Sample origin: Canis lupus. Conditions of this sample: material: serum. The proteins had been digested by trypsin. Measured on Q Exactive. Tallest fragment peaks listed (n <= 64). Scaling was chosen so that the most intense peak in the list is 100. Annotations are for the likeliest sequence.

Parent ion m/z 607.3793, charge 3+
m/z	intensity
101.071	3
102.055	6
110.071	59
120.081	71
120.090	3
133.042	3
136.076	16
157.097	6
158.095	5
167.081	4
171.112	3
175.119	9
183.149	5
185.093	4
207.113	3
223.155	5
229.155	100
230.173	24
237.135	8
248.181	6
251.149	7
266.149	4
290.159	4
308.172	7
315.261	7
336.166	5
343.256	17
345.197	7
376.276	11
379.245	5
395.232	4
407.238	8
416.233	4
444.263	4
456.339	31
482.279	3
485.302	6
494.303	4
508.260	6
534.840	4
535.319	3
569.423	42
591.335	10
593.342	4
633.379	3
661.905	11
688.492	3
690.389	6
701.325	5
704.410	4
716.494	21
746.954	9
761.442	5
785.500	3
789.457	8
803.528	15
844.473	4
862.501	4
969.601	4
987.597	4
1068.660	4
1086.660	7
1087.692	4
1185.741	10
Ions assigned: y2+ 229.16, b1+ 343.26, b2+ 456.34, b3+ 569.42, b4+ 716.49, b5+ 803.53, b7+ 987.60, b8+ 1086.66, b9+ 1185.74, b10++ 661.91, b12++ 746.95, b5-H2O+ 785.50, b7-H2O+ 969.60, b8-H2O+ 1068.66, a1+ 315.26, a4+ 688.49, GV internal 157.10, SP-H2O internal 167.08, LG internal 171.11, SP internal 185.09, HL-CO internal 223.16, VH internal 237.14, HL internal 251.15, HLG internal 308.17, VHLG internal 407.24, Imm-H 110.07, Imm-F 120.08
Candidate peptides:
  [TMT6plex]-LLLFSPSVVHLGVPL: 99%
Modified residues: a TMT 6/10/11-plex tag on the N-terminus | Elemental formula: C86[13C]4H147N18[15N]O20 | Calculated monoisotopic mass: 1819.1174 Da | Share of listed intensity explained: 68% | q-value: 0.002 | Cleavage: one end was not made by the enzyme | Residues whose order the peaks leave open: P6-S7, L11-G12, P14-L15